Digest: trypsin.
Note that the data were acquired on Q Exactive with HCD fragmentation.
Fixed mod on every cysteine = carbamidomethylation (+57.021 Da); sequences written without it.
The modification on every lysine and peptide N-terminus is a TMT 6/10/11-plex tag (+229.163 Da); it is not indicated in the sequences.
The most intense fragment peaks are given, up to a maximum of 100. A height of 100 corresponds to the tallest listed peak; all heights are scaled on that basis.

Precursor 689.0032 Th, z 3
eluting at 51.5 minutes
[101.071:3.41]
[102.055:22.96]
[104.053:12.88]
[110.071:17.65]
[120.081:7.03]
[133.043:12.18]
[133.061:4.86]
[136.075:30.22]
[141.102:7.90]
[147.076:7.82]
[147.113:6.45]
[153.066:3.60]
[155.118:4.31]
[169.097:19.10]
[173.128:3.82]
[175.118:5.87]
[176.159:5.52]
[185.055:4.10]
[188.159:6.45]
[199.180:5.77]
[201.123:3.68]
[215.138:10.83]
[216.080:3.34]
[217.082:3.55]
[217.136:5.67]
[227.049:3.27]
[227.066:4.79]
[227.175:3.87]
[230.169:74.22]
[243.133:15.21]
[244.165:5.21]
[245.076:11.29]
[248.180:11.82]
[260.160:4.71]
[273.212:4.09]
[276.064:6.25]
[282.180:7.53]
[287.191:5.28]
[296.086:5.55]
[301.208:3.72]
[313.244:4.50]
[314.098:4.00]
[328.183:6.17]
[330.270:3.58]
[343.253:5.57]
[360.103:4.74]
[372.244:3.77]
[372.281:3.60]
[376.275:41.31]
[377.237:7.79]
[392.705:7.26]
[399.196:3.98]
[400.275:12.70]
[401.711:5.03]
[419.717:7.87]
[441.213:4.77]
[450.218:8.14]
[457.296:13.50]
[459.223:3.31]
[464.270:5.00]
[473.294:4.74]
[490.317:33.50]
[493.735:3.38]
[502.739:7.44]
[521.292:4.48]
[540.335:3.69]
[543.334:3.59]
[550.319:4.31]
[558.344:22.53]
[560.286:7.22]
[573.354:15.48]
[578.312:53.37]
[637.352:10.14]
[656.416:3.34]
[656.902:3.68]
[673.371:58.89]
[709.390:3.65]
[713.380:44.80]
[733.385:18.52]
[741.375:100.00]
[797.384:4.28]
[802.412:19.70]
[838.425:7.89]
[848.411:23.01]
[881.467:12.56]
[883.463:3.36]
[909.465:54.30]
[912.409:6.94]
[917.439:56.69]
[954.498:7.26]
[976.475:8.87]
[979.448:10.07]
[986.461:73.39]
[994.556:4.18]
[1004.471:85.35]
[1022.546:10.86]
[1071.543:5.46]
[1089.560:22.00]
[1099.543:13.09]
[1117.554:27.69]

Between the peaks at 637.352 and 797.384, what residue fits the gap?
Gap of 160.032 observed, consistent with residue mass 160.031 for cysteine (C) with carbamidomethylation.

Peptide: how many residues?
14 amino acid residues.

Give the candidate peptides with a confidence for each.
FSGGYPALMDCM(+15.99)NK - very high, 99%

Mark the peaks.
Imm-M = 104.053, Imm-F = 120.081, Imm-C(cam) = 133.043, Imm-Y = 136.075, cleaved tag = 230.169, internal PAL = 282.180, y1 = 376.275, b1 = 377.237, y4 2+ = 399.196, b2 = 464.270, y2-NH3 = 473.294, y2 = 490.317, b3 = 521.292, a4 = 550.319, y3-CH4SO = 573.354, b4 = 578.312, y3 = 637.352, a5 = 713.380, y4-CH4SO = 733.385, b5 = 741.375, y4 = 797.384, b6 = 838.425, y5-CH4SO = 848.411, a7 = 881.467, b7 = 909.465, y5 = 912.409, y6-CH4SO = 979.448, a8 = 994.556, b8 = 1022.546

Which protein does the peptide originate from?
Protein NipSnap homolog 1 (NIPSNAP1, Q9BPW8), residues 128 to 141.

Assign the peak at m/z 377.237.
The signal at m/z 377.237 is annotated b1: the first residue (F), charge 1+.

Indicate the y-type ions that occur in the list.
y1, y2, y3, y4 and y5.